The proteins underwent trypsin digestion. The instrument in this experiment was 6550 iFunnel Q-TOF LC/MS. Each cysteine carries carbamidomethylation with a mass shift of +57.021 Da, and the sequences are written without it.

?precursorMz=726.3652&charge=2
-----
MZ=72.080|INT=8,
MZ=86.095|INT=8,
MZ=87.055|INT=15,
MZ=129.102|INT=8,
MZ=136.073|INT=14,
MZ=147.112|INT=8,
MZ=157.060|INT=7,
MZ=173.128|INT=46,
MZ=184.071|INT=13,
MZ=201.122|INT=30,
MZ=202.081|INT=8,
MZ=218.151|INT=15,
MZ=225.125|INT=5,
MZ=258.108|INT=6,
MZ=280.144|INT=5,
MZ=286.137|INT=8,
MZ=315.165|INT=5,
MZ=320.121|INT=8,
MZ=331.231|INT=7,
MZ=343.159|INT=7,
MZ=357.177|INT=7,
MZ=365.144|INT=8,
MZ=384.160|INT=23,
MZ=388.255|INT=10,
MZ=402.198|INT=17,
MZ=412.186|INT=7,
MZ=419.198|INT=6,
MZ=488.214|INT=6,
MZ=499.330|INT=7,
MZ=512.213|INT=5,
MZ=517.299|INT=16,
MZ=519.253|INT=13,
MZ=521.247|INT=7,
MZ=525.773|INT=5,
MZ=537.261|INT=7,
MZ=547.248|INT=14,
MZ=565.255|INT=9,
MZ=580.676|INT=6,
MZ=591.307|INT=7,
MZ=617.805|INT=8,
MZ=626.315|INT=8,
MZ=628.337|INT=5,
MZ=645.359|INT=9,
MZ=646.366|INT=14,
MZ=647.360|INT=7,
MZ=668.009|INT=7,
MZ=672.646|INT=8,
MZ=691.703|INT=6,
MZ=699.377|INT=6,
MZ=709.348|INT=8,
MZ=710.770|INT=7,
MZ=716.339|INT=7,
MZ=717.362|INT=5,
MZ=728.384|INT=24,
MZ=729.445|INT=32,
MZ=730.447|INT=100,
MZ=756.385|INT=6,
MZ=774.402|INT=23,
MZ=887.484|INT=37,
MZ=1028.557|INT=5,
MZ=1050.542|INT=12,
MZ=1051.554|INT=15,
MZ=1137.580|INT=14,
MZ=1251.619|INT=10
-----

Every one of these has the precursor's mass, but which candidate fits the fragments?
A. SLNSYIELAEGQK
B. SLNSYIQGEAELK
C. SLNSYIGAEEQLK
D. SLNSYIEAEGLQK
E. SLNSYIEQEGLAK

Select E (SLNSYIEQEGLAK).

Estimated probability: 99%
Annotation:
y1 147.11
y2 218.15
y3 331.23
y4 388.26
y5 517.30
y6 645.36
y7 774.40
y8 887.48
y9 1050.54
y9++ 525.77
y10 1137.58
y11 1251.62
y11++ 626.32
b2 201.12
b3 315.17
b4 402.20
b5 565.26
y1-H2O 129.10
y6-NH3 628.34
y7-H2O 756.39
y11-NH3++ 617.81
b5-H2O 547.25
a2 173.13
precursor-H2O++ 717.36
int. NS-H2O 184.07
int. NS 202.08
int. EQ 258.11
int. NSY 365.14
imm(L/I) 86.10
imm(N) 87.06
imm(Y) 136.07